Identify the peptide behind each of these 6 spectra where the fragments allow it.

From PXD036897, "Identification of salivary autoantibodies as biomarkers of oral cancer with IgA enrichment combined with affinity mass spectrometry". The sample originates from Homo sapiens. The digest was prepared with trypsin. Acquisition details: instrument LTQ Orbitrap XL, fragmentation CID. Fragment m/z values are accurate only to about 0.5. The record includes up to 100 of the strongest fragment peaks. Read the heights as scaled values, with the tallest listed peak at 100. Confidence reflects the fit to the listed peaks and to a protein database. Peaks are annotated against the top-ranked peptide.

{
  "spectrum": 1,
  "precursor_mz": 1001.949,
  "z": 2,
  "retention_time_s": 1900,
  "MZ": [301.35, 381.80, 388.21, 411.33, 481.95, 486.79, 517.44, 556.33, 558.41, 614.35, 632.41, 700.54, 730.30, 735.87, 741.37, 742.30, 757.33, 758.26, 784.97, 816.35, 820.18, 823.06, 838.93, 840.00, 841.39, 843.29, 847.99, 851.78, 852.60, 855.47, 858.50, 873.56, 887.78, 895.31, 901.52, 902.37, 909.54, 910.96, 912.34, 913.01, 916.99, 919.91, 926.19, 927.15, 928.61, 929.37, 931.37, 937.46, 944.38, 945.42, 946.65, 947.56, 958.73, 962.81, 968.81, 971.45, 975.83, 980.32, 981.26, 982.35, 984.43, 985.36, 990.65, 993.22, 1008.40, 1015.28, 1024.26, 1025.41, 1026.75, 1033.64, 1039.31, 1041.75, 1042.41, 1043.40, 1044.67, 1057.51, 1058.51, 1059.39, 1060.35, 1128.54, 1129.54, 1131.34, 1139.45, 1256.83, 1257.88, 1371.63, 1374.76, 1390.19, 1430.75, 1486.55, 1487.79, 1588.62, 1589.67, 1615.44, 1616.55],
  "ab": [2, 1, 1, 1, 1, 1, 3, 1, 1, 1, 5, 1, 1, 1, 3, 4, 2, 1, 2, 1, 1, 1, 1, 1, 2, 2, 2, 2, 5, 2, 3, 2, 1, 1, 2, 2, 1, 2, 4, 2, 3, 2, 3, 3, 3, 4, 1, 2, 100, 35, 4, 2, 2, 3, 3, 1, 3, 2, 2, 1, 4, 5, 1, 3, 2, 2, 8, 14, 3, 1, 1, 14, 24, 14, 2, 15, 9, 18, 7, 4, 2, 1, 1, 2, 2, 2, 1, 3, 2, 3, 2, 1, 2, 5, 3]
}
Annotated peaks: 517.44 -> y5, 632.41 -> y6, 742.30 -> y7-H2O, 858.50 -> b7-NH3, 929.37 -> b8-NH3, 944.38 -> y9, 945.42 -> y9 iso1, 1042.41 -> b9-NH3, 1043.40 -> b9-NH3 iso1, 1057.51 -> y10, 1058.51 -> y10 iso1, 1059.39 -> b9, 1060.35 -> b9 iso1, 1430.75 -> y13, 1486.55 -> b13
Proposed sequence: WNNTGC[Propionamide]QALPSQDEGPSK (good, 90%)
Formula: C83H127N25O31S
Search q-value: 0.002
Protein's organism: Homo sapiens
Stretches of unproven order: W1-G5, C6-A8, P10-Q12, E14-K18

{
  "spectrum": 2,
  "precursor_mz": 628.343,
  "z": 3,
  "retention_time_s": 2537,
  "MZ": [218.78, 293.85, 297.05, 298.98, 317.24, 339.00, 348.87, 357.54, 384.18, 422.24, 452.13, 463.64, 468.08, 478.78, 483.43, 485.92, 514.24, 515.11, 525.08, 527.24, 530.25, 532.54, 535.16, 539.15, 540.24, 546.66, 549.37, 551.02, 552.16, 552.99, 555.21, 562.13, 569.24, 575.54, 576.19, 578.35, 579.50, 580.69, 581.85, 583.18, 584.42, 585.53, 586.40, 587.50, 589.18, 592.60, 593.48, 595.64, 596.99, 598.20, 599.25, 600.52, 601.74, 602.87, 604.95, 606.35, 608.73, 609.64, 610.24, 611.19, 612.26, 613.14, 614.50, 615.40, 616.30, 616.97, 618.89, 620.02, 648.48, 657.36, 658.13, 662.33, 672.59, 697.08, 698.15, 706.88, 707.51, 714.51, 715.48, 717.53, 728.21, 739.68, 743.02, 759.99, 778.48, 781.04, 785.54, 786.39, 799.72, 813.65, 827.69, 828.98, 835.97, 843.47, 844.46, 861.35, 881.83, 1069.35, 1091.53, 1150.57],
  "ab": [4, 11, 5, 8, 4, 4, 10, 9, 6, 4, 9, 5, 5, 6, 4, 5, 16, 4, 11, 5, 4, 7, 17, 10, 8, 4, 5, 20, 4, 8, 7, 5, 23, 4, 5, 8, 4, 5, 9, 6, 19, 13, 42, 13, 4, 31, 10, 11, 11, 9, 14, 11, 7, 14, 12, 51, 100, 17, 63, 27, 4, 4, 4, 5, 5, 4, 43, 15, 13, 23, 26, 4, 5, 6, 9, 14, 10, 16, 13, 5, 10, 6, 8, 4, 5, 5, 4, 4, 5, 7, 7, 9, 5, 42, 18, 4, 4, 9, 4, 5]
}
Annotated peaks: 714.51 -> y12^2+, 778.48 -> y13^2+, 843.47 -> b7, 844.46 -> b7 iso1
Proposed sequence: E[Methyl]LAKMKQEPVKPEEGR (tentative, 55%); else ELAK[Methyl]MKQEPVKPEEGR (speculative, 5%); else another sequence or form (tentative, 40%)
Positional isomers that this scan does not fully resolve.

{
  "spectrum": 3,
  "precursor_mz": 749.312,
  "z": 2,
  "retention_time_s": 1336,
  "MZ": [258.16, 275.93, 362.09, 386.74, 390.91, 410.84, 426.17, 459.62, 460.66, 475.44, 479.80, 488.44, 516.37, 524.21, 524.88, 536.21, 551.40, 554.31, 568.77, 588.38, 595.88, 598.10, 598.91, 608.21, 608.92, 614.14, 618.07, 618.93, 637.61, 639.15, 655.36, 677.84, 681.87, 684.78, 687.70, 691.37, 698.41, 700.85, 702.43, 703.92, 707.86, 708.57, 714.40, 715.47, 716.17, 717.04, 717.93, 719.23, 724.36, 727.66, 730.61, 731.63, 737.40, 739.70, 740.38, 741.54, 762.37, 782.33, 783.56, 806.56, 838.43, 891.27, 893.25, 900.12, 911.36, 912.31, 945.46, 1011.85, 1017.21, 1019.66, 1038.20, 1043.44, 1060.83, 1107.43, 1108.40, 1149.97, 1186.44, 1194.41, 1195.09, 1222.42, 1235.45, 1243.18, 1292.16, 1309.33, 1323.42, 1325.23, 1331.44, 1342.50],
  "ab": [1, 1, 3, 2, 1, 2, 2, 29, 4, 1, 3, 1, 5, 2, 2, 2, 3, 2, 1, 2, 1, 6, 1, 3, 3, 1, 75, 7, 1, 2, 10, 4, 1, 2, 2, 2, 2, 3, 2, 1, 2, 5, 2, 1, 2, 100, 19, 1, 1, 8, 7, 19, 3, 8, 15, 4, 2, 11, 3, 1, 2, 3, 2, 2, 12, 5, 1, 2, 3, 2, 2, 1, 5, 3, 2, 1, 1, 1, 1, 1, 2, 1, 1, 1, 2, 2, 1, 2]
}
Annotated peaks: 608.21 -> y5, 655.36 -> y11^2+, 698.41 -> b7-H2O, 740.38 -> parent-H2O^2+, 782.33 -> y6, 911.36 -> y7, 912.31 -> y7 iso1, 1107.43 -> y9, 1108.40 -> y9 iso1, 1323.42 -> a12
Proposed sequence: STDSPVEC[Propionamide]M[Oxidation]GQEK (tentative, 40%); else another sequence or form (tentative, 60%)

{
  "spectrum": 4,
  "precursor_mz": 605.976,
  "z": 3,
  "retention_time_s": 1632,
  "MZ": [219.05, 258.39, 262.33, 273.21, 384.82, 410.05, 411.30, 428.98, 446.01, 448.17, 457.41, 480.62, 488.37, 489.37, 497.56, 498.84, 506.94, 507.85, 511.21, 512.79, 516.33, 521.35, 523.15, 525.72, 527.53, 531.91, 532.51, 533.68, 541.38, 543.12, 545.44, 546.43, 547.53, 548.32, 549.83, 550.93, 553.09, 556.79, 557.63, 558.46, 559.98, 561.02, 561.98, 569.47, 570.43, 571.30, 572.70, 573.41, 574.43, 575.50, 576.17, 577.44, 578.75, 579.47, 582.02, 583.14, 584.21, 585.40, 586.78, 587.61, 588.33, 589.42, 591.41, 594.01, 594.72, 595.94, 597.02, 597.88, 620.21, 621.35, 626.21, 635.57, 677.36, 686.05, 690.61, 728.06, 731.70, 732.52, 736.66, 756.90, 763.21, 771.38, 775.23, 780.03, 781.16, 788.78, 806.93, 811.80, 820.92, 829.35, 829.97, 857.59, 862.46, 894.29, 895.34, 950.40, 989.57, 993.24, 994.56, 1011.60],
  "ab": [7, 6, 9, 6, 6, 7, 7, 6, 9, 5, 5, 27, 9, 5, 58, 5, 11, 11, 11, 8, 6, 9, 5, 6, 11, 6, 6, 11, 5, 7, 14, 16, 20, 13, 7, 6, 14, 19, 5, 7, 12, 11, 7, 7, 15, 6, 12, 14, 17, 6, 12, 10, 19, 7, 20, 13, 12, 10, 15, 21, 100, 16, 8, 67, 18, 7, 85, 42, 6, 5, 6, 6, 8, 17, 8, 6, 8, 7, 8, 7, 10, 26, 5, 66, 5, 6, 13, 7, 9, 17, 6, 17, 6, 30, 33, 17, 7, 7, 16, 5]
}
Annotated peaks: no ion series assigned
Proposed sequence: no confident match

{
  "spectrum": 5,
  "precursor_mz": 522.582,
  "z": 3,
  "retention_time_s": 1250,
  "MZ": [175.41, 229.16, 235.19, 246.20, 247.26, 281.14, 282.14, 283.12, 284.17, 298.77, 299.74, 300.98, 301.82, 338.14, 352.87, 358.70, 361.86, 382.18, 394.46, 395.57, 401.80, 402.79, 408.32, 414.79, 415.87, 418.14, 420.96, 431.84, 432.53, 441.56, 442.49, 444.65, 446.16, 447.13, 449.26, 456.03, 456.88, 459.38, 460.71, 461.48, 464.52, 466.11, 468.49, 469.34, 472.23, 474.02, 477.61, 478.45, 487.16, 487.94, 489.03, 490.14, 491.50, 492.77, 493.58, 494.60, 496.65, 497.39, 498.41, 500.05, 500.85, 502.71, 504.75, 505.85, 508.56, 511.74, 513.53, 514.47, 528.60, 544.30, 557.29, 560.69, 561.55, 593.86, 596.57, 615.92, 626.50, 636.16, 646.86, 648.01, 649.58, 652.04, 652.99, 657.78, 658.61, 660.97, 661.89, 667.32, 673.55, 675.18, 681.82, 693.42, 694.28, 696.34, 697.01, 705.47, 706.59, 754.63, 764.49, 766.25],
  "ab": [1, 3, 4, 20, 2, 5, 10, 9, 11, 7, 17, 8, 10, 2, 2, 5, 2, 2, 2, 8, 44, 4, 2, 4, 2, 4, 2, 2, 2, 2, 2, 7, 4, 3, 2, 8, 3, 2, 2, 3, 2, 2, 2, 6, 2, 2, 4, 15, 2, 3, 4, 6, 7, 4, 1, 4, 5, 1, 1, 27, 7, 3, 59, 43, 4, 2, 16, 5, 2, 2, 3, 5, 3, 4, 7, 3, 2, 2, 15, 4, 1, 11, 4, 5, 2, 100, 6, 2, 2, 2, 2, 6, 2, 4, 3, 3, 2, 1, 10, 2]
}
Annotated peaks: 235.19 -> b2, 246.20 -> y2, 401.80 -> y7^2+ or y10^3+, 446.16 -> y4, 652.04 -> b11-H2O^2+, 660.97 -> b11^2+, 764.49 -> b6
Proposed sequence: YAEERDRAEAEAR (fair, 75%); else another sequence or form (speculative, 25%)

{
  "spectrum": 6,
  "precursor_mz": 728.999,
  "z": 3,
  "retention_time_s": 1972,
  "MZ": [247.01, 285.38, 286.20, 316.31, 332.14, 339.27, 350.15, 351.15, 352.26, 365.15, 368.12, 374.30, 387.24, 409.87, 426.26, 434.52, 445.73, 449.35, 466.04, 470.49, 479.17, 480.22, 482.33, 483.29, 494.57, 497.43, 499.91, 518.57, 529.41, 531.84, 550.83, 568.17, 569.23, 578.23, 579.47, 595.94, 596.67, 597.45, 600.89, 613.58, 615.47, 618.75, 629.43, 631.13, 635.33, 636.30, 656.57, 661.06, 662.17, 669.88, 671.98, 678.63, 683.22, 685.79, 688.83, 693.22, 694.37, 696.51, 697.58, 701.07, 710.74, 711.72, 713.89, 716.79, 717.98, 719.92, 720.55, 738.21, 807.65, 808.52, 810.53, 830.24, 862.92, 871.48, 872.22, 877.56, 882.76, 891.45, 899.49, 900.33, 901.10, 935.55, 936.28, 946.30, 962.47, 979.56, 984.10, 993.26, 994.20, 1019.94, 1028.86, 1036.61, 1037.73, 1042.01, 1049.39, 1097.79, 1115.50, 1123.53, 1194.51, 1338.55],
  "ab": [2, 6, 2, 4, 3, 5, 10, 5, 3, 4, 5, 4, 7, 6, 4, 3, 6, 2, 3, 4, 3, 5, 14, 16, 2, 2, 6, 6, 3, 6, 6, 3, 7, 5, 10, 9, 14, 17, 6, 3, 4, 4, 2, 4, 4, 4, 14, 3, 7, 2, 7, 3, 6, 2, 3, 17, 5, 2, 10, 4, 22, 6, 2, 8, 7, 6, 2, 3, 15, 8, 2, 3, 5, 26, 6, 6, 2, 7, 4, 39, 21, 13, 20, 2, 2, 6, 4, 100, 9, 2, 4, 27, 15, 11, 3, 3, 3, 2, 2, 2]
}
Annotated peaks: no ion series assigned
Proposed sequence: no confident match